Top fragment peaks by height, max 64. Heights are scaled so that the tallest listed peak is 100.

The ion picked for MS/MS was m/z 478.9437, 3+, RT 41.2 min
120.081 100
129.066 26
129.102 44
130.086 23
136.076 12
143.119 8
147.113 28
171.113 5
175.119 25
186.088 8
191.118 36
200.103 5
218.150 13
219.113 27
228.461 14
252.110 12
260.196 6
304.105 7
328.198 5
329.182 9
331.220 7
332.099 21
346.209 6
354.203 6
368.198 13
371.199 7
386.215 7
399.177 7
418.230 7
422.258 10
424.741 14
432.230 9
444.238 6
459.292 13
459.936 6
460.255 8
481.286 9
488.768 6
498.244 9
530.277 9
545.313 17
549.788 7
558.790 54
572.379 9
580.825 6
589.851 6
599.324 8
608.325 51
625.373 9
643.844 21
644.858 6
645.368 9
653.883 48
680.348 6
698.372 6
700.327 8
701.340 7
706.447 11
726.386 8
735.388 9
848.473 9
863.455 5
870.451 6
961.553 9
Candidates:
1) GAGAARLEHLLQAK, high
Formula: C62H107N21O18
Explained intensity: 35%
Bonds covered: 10 of 13
Protein match: Centrosomal protein of 131 kDa (CEP131, Q9UPN4)
Protein positions: 287-300
Organism: Homo sapiens
Residues the ladder does not order: A5-E8
Peaks accounted for: 129.066 b2, 129.102 y1-18, 130.086 y1-17, 147.113 y1, 186.088 b3, 200.103 internal AGA, 218.150 y2, 328.198 y3-18, 329.182 y3-17, 346.209 y3, 432.230 b9^2+, 459.292 y4, 459.936 y13^3+, 488.768 b10^2+, 545.313 b11^2+, 572.379 y5, 589.851 y10^2+, 625.373 y11^2+, 644.858 b13^2+, 645.368 y12-17^2+, 653.883 y12^2+, 726.386 b8, 863.455 b9

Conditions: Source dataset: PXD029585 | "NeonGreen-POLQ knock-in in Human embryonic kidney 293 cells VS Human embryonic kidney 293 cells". This sample is of Homo sapiens origin. Sample details: strain: HEK-293T; material: nuclear extract; extract: mNeonGreen-Trap immunoprecipitation. Digested with trypsin. MS/MS on Orbitrap Exploris 480, fragmentation by HCD.